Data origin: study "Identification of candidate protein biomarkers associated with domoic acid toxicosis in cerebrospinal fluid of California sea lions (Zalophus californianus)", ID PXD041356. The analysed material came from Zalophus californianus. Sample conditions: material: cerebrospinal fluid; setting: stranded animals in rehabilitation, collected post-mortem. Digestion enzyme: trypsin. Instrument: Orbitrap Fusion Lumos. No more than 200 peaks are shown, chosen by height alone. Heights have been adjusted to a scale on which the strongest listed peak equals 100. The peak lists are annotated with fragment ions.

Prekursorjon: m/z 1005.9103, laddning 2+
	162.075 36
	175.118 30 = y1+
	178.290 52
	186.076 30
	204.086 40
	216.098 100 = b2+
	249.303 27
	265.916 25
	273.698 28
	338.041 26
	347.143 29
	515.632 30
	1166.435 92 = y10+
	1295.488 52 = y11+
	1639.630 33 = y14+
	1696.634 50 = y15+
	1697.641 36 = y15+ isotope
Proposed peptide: SQVGSQEESEESEEDADR
P(correct): 90%
Monoisotopic mass: 2009.7934 Da | Cleavages seen: 6 of 17 | Protein: Secretogranin-1 (CHGB, A0A6J2FIW5) | Species: Zalophus californianus